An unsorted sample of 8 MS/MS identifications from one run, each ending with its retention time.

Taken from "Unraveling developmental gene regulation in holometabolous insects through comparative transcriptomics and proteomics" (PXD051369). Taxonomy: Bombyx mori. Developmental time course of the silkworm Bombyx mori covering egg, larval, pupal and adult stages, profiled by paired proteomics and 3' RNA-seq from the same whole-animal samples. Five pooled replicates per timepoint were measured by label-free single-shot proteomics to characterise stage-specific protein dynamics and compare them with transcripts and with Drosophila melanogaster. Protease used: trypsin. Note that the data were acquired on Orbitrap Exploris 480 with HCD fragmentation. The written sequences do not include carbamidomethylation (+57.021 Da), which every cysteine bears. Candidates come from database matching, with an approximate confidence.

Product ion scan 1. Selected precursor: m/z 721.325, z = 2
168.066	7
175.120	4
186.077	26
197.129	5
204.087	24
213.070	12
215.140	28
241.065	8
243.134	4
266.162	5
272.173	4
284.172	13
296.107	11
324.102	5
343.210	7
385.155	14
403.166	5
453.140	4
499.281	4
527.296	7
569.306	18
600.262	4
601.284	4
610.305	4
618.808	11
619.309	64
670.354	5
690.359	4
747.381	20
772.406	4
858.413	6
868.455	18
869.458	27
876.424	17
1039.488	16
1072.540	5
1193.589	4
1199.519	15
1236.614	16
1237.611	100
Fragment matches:
  215.140 a(2)
  243.134 b(2)
  266.162 y(2)-H2O
  284.172 y(2)
  385.155 b(3)-H2O
  403.166 b(3)
  527.296 y(5)
  600.262 y(10) 2+
  690.359 y(6)
  747.381 y(7)
  858.413 y(8)-H2O
  876.424 y(8)
  1039.488 y(9)
  1199.519 y(10)
Peptide matches: {"EICYEGYGSVHK": "confident"}
tR = 46.3 min

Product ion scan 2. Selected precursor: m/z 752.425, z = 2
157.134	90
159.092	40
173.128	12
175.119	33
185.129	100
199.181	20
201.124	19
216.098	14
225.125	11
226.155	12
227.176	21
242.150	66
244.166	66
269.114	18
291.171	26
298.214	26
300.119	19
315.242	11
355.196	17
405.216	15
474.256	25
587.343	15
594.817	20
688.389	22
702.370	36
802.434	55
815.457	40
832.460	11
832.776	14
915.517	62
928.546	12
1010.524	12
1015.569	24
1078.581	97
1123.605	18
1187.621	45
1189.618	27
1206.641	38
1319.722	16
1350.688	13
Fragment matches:
  157.134 a(2)
  185.129 b(2)
  199.181 int LL-CO
  216.098 int NT
  226.155 y(2)-H2O
  227.176 int LL
  242.150 int LQ
  244.166 y(2)
  298.214 b(3)
  355.196 y(3)-H2O
  405.216 int LQY
  474.256 y(4)
  587.343 y(5)
  594.817 y(10)-H2O 2+
  688.389 y(6)
  802.434 y(7)
  915.517 y(8)
  1078.581 y(9)
  1189.618 y(10)-NH3
  1206.641 y(10)
  1319.722 y(11)
Peptide matches: {"ALLQYINTLTEPK": "confident"}
tR = 102.0 min

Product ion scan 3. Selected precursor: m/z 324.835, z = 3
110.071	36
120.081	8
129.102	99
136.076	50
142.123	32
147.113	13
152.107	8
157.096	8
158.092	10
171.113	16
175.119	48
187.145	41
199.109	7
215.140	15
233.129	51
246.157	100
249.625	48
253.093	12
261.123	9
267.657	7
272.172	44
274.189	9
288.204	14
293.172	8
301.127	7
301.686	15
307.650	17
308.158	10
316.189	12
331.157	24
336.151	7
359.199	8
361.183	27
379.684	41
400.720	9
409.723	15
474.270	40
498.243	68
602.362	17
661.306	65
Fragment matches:
  110.071 immonium H
  136.076 immonium Y
  158.092 y(1)-NH3
  171.113 int TP-CO
  175.119 y(1)
  187.145 a(2)
  199.109 int TP
  215.140 b(2)
  233.129 int PY-CO
  246.157 y(2)
  249.625 y(4) 2+
  253.093 int HD
  261.123 int PY
  331.157 y(5) 2+
  361.183 y(3)
  379.684 y(6) 2+
  498.243 y(4)
  661.306 y(5)
Peptide matches: {"ITPYHDAR": "confident"}
tR = 25.4 min

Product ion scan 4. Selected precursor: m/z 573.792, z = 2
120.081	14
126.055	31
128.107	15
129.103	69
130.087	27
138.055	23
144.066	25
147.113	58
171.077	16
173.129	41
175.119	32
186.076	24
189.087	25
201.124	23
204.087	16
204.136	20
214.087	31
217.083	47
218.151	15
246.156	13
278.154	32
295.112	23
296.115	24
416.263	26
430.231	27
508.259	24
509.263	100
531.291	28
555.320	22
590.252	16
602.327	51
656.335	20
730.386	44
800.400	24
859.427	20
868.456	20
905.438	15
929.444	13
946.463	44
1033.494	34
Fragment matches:
  173.129 a(2)
  175.119 y(1)
  201.124 b(2)
  246.156 y(2)
  416.263 y(4)
  531.291 y(5)
  602.327 y(6)
  730.386 y(7)
  859.427 y(8)
  929.444 y(9)-NH3
  946.463 y(9)
  1033.494 y(10)
Peptide matches: {"LSSEQADAVAR": "confident"}
tR = 34.7 min

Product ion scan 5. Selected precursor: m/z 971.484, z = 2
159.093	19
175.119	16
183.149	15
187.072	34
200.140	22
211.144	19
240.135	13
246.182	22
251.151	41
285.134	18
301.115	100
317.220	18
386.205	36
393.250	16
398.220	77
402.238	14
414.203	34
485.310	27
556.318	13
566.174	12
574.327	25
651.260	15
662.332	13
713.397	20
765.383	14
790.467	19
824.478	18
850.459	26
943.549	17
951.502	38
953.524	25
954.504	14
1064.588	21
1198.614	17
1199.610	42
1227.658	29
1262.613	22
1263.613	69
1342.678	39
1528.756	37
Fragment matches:
  159.093 immonium W
  187.072 b(2)
  240.135 int PAA
  246.182 y(2)
  301.115 b(3)
  317.220 y(3)
  386.205 a(4)
  414.203 b(4)
  485.310 y(5)
  713.397 y(7)
  850.459 y(8)
  951.502 y(9)
  1064.588 y(10)
  1227.658 y(11)
  1342.678 y(12)
  1528.756 y(13)
Peptide matches: {"GENIWDYLTHNNPAAVK": "fairly confident"}
tR = 101.0 min

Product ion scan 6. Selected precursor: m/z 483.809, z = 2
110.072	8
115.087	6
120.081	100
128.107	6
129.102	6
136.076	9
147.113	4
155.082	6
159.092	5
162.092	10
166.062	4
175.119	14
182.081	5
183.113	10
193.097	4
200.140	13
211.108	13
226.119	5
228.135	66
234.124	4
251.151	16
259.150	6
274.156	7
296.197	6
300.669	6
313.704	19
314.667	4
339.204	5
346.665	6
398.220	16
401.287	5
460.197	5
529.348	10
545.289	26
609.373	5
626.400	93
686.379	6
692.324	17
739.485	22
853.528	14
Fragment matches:
  175.119 y(1)
  200.140 a(2)
  211.108 b(2)-NH3
  226.119 int PQ
  228.135 b(2)
  313.704 y(5) 2+
  339.204 int LPQ
  401.287 y(3)
  529.348 y(4)
  609.373 y(5)-NH3
  626.400 y(5)
  739.485 y(6)
  853.528 y(7)
Peptide matches: {"LNLPQLLR": "confident"}
tR = 96.0 min

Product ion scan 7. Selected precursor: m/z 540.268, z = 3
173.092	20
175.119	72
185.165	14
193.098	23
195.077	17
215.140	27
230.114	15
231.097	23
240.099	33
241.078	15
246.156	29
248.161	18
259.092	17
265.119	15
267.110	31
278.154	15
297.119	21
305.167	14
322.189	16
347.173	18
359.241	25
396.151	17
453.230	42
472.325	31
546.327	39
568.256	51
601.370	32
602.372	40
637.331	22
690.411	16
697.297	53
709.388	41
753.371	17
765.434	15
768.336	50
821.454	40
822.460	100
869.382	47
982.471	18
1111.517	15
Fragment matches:
  175.119 y(1)
  322.189 y(2)
  396.151 int EHE
  453.230 y(3)
  568.256 y(4)
  637.331 b(5)
  697.297 y(5)
  768.336 y(6)
  869.382 y(7)
  982.471 y(8)
  1111.517 y(9)
Peptide matches: {"IKEHELTAEDMFR": "confident"}
tR = 58.6 min

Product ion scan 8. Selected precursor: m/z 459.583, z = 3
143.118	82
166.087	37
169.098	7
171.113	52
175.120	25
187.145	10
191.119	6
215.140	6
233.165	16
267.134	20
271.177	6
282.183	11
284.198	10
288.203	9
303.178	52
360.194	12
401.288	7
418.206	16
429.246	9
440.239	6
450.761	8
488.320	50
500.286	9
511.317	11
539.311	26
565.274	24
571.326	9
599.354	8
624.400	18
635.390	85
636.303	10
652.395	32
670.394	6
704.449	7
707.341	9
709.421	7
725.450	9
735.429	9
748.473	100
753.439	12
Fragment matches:
  175.120 y(1)
  282.183 int PAL
  303.178 y(2)
  418.206 y(3)
  500.286 int PALFA
  565.274 y(4)
  571.326 int PALFAA
  599.354 b(6)
  670.394 b(7)
Peptide matches: {"VPALFAAAAFDQR": "confident"}
Likely also present: AVLFSILR (2+, m/z 459.79): b(2) 171.113, b(3) 284.198, y(2) 288.203, y(3) 401.288, y(4) 488.320, y(5) 635.390, y(6) 748.473
tR = 101.1 min